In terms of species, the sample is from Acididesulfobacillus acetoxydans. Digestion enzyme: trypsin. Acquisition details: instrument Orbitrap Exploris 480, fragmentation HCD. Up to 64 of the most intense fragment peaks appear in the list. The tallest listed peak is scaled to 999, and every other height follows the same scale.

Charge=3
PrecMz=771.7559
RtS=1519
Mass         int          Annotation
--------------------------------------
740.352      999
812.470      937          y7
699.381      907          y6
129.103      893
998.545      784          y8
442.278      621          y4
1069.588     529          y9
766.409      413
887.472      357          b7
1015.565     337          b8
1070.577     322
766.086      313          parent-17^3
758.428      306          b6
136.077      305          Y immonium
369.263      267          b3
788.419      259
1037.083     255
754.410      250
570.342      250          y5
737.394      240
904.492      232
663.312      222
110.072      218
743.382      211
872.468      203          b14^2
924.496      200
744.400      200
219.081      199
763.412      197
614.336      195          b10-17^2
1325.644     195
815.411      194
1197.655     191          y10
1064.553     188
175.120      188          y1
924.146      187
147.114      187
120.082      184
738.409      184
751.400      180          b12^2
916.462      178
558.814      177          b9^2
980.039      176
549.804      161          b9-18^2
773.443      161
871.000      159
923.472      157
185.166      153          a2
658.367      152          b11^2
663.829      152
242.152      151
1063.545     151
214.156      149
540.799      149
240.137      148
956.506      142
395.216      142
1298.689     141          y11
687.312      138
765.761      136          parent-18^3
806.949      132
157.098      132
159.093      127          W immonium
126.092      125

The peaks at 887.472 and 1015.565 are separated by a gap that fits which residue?
Difference 128.093, in line with lysine (K) (residue mass 128.095).

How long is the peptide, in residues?
19 residues long.

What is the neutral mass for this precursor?
Subtract 1.00728 from the m/z and multiply the result by 3: 2312.246 Da.

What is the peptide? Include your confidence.
IVRPYEEKTQAWLEQPLGR (99%)

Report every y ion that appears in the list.
y1, y4, y5, y6, y7, y8, y9, y10 and y11.